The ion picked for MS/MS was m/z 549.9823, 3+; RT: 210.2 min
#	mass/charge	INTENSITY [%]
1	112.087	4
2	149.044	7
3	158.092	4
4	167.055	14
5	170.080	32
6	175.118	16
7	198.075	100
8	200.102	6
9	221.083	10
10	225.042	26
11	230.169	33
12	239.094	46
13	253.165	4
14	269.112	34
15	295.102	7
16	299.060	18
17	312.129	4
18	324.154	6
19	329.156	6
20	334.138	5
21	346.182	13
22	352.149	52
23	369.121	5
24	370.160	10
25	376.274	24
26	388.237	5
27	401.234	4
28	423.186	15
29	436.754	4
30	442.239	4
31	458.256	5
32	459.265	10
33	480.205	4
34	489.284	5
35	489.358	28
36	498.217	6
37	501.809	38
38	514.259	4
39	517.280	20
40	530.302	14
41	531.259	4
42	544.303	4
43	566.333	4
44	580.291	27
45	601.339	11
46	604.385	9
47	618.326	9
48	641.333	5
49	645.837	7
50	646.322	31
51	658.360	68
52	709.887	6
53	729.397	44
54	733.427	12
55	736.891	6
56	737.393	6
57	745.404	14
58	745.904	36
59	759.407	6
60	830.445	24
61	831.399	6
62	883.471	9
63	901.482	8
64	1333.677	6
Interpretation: [TMT6plex]-GTEELREDLK[TMT6plex] - almost certain, 99%
Calculated mass: 1646.9245 Da
Ion assignments: 501.809 y6^2 | 230.169 intact tag | 646.322 b4 | 489.358 y2 | 580.291 b8^2 | 376.274 y1 | 517.280 b3 | 733.427 y4 | 604.385 y3 | 618.326 a4 | 759.407 b5 | 489.284 a3 | 388.237 b2 | 458.256 b6^2 | 566.333 y7^2 | 436.754 y5-17^2 | 112.087 immonium R-17 | 544.303 p-17^3 | 514.259 b7-17^2

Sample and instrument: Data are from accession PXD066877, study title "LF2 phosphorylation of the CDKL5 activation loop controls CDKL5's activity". Sample source (organism): Chlamydomonas reinhardtii. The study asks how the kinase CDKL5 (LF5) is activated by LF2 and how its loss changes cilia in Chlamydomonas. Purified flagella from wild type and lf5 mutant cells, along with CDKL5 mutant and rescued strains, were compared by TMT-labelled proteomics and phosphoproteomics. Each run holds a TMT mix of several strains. Peptides were produced with trypsin as the protease. Fragmentation method: HCD.